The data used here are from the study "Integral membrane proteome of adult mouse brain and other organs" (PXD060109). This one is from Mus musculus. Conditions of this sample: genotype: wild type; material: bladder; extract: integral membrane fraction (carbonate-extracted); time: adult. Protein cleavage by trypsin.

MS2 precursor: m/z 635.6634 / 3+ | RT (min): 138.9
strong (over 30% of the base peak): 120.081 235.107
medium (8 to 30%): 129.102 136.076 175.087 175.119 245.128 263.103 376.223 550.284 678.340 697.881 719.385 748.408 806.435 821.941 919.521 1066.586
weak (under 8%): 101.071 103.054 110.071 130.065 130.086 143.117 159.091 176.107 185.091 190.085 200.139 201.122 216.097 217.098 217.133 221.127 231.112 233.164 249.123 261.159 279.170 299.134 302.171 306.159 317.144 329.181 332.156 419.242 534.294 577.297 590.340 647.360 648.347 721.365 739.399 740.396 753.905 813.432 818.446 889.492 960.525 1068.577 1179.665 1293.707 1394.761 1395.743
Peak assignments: y1 +R 175.119, y2 +M 306.159, y3 +L 419.242, y4 +M 550.284, y5 +Q 678.340, y6 +K 806.435, y7 +L 919.521, y8 +F 1066.586, y9 +L 1179.665, y9²⁺ 590.340, y10 +N 1293.707, y10²⁺ 647.360, y11 +T 1394.761, y11²⁺ 697.881, y12²⁺ +T 748.408, y13²⁺ +F 821.941, b2 +DF 263.103, y12-H2O²⁺ 739.399, y13-NH3²⁺ 813.432, a2 235.107, internal TN 216.097, internal FT-CO 221.127, internal FT-H2O 231.112, internal LF-CO 233.164, internal FT 249.123, internal LF 261.159, internal TTN-H2O 299.134, internal TTN 317.144, internal TNL 329.181, immonium Q 101.071, immonium F 120.081
Candidates: {"DFFTTNLFLKQMLMR": 0.99}
PTMs: none; Elemental formula: C88H137N21O22S2; Mass error: -0.2 ppm; Explained intensity: 71%; Cleavages seen: 13 of 14; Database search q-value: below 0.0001; Source protein: Uroplakin-1b (Upk1b, Q9Z2C6); Protein positions: 114-128; Observed mass: 1903.968 Da; Order not shown by the fragments: D1-F2
Likely interfering peptide: YGQC[Carbamidomethyl]WVFAAVAC[Carbamidomethyl]TVLR (3+, m/z 634.31): y5 648.347, y6 719.385, y8 889.492, y9 960.525